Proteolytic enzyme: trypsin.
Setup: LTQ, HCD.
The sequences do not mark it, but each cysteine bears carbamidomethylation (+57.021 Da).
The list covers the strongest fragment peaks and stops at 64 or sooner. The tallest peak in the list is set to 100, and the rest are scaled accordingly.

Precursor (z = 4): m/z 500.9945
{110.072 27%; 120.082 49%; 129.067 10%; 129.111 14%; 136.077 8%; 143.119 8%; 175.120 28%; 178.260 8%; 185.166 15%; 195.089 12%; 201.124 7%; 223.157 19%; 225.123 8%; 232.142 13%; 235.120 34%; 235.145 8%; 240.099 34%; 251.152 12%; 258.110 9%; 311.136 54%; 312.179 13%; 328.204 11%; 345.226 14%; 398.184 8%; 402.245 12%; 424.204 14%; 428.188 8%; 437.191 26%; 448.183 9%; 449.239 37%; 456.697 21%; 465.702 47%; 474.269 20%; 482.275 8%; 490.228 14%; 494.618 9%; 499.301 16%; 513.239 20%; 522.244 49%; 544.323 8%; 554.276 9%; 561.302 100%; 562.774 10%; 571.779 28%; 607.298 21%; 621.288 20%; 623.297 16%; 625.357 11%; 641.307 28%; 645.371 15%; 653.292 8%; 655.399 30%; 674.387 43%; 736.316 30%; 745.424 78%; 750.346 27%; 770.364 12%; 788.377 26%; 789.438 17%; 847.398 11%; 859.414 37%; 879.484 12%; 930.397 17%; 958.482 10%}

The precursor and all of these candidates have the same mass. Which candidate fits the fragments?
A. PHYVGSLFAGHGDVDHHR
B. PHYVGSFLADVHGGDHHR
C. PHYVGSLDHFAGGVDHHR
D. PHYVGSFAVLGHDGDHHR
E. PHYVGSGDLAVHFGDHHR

It's D: PHYVGSFAVLGHDGDHHR. b and y ions matched to peaks: 8 for A, 11 for B, 8 for C, 19 for D and 9 for E.

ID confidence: confident, 99%
Fragment assignments: 175.12 -> y1; 312.18 -> y2; 449.24 -> y3; 225.12 -> y3(2+); 621.29 -> y5; 736.32 -> y6; 437.19 -> y7(2+); 930.40 -> y8; 465.70 -> y8(2+); 522.24 -> y9(2+); 571.78 -> y10(2+); 607.30 -> y11(2+); 235.12 -> b2; 398.18 -> b3; 554.28 -> b5; 641.31 -> b6; 788.38 -> b7; 859.41 -> b8; 958.48 -> b9; 428.19 -> y7-H2O(2+); 456.70 -> y8-H2O(2+); 513.24 -> y9-H2O(2+); 562.77 -> y10-H2O(2+); 623.30 -> b6-H2O; 770.36 -> b7-H2O; 195.09 -> internal GH; 110.07 -> imm. H; 120.08 -> imm. F; 136.08 -> imm. Y